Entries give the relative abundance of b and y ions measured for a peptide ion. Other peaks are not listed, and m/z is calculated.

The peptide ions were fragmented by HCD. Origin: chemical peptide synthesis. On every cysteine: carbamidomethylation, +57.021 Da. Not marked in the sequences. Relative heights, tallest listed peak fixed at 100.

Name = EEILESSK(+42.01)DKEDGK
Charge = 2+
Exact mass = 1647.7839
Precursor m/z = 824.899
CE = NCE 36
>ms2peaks
147.113 2 y1
204.134 24 y2
259.092 100 b2
319.161 10 y3
372.177 33 b3
448.204 9 y4
485.261 2 b4
518.251 3 y9²⁺
576.299 24 y5
582.773 2 y10²⁺
639.315 10 y11²⁺
691.326 14 y6
861.431 12 y7
948.463 17 y8
1035.495 40 y9
1164.538 28 y10
1277.622 22 y11
1390.706 3 y12

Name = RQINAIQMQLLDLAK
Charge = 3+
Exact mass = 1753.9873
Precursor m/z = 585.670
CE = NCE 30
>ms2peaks
147.113 49 y1
218.150 18 y2
256.651 9 b4²⁺
292.169 23 b5²⁺
331.234 18 y3
348.711 11 b6²⁺
398.251 7 b3
446.261 16 y4
478.261 7 b8²⁺
512.294 21 b4
559.345 23 y5
583.331 100 b5
586.839 98 y10²⁺
672.429 28 y6
696.415 47 b6
800.488 21 y7
824.474 28 b7
931.528 37 y8
1059.587 19 y9

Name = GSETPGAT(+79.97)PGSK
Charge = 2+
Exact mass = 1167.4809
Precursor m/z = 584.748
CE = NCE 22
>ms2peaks
145.061 4 b2
274.103 7 b3
375.151 39 b4
388.219 9 y4
397.676 18 y8²⁺
448.200 10 y9²⁺
472.204 1 b5
512.721 3 y10²⁺
569.233 4 y5
600.262 2 b7
640.270 1 y6
697.292 6 y7
781.276 1 b8
794.344 100 y8
895.392 9 y9